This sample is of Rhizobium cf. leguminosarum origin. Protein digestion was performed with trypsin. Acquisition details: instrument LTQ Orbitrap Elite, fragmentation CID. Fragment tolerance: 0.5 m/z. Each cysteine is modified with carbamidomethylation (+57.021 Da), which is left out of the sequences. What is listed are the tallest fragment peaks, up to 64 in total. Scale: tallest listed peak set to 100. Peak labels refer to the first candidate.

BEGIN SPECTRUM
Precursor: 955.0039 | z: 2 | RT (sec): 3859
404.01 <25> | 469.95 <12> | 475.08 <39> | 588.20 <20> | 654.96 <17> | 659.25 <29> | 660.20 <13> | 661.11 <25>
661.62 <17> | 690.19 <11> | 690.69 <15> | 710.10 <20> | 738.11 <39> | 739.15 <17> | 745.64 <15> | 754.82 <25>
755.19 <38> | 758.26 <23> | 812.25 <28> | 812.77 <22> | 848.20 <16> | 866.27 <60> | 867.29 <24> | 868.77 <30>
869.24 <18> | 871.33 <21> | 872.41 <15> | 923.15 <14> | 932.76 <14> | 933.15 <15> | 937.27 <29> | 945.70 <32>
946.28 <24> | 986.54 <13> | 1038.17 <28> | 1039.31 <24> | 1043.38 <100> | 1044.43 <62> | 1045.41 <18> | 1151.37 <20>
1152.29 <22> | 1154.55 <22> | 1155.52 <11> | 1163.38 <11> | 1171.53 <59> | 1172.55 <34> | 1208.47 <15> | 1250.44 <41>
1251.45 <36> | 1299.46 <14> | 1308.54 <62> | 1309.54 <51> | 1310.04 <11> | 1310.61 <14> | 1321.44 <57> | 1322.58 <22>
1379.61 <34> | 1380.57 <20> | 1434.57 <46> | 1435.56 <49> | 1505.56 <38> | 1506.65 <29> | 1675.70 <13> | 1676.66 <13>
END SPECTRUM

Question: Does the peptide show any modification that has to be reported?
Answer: The answer is no.

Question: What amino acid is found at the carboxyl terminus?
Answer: K (lysine).

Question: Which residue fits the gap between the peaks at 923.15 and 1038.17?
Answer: Gap: 115.02 | Match: aspartate (D) | Residue mass: 115.03

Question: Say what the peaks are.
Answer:
m/z 404.01: y4
m/z 475.08: y5 +A
m/z 588.20: y6 +I
m/z 659.25: y7 +A
m/z 758.26: y8 +V
m/z 871.33: y9 +I
m/z 986.54: y10 +D
m/z 1043.38: y11 +G
m/z 1171.53: y12 +Q
m/z 1308.54: y13 +H
m/z 654.96: y13^2+
m/z 1379.61: y14 +A
m/z 690.69: y14^2+
m/z 755.19: y15^2+ +E
m/z 812.25: y16^2+ +D
m/z 868.77: y17^2+ +I
m/z 738.11: b7
m/z 866.27: b8 +Q
m/z 923.15: b9 +G
m/z 1038.17: b10 +D
m/z 1151.37: b11 +I
m/z 1250.44: b12 +V
m/z 1321.44: b13 +A
m/z 661.11: b13^2+
m/z 1434.57: b14 +I
m/z 1505.56: b15 +A
m/z 1675.70: b17 +GL
m/z 848.20: b8-H2O
m/z 710.10: a7
m/z 945.70: prec-H2O^2+
m/z 660.20: y7 13C
m/z 739.15: b7 13C
m/z 867.29: b8 13C
m/z 1044.43: y11 13C
m/z 1172.55: y12 13C
m/z 1251.45: b12 13C
m/z 1309.54: y13 13C
m/z 1322.58: b13 13C
m/z 1380.57: y14 13C
m/z 1435.56: b14 13C
m/z 1506.65: b15 13C
m/z 1676.66: b17 13C

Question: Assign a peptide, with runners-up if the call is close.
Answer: TAIDEAHQGDIVAIAGLSK - confident

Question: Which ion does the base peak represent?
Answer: The ion y11 accounts for m/z 1043.38: the last 11 residues (GDIVAIAGLSK), charge 1+.